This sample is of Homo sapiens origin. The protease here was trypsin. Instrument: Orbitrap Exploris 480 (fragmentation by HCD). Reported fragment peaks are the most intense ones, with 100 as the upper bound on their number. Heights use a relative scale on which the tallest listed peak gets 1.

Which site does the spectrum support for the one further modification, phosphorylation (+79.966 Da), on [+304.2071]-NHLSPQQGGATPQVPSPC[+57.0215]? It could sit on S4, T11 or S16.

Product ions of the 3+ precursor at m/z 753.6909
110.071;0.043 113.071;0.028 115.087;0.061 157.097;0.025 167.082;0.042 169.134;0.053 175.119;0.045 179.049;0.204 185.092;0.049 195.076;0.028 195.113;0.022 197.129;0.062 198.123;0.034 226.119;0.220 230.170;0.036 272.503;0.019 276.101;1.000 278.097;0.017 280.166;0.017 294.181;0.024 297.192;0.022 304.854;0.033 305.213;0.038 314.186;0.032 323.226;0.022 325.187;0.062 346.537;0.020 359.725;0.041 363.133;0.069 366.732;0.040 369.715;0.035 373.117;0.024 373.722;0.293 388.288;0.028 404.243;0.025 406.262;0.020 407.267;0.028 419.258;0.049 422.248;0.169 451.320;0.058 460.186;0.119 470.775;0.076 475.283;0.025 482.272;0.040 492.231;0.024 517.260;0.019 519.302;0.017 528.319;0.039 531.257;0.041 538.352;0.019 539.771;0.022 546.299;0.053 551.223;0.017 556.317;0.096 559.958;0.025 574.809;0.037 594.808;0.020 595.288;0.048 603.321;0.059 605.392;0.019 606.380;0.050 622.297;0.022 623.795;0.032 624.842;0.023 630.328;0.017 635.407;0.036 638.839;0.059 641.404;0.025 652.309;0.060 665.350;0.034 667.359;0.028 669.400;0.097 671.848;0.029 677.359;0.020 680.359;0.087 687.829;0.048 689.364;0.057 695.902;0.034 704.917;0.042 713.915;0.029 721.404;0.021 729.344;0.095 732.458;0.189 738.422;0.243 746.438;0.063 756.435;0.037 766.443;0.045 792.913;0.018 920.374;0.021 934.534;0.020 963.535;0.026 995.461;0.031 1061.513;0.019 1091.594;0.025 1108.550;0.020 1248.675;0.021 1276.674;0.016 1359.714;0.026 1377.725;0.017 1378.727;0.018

Putting the modification on S4 matches b(7)^2+ at 595.288, b(9)^2+ at 652.309 and b(10)^2+ at 687.829; putting it on T11 does not. ion(s): y(3) at 363.133, y(4) at 460.186 and b(9)^2+ at 652.309 | fits: S4 | does not fit: S16. The site turns out to be S4: [+304.2071]-NHLS[+79.9663]PQQGGATPQVPSPC[+57.0215].

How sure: 99%
Identified fragments:
* 179.049 = y(1)
* 276.101 = y(2)
* 363.133 = y(3)
* 460.186 = y(4)
* 419.258 = b(1)
* 556.317 = b(2)
* 669.400 = b(3)
* 1061.513 = b(6)
* 531.257 = b(6)^2+
* 595.288 = b(7)^2+
* 623.795 = b(8)^2+
* 652.309 = b(9)^2+
* 687.829 = b(10)^2+
* 995.461 = y(10)-H2O
* 738.422 = b(4)-H3PO4
* 369.715 = b(4)-H3PO4^2+
* 963.535 = b(6)-H3PO4
* 482.272 = b(6)-H3PO4^2+
* 1091.594 = b(7)-H3PO4
* 546.299 = b(7)-H3PO4^2+
* 574.809 = b(8)-H3PO4^2+
* 603.321 = b(9)-H3PO4^2+
* 1276.674 = b(10)-H3PO4
* 638.839 = b(10)-H3PO4^2+
* 1377.725 = b(11)-H3PO4
* 689.364 = b(11)-H3PO4^2+
* 729.344 = b(11)-H2O^2+
* 528.319 = a(2)
* 641.404 = a(3)
* 157.097 = internal-PS-CO
* 167.082 = internal-PS-H2O
* 169.134 = internal-VP-CO
* 185.092 = internal-PS
* 197.129 = internal-VP
* 198.123 = internal-PQ-CO
* 226.119 = internal-PQ
* 325.187 = internal-PQV
* 110.071 = immonium H
* 305.213 = intact tag
* 1378.727 = b(11)-H3PO4 isotope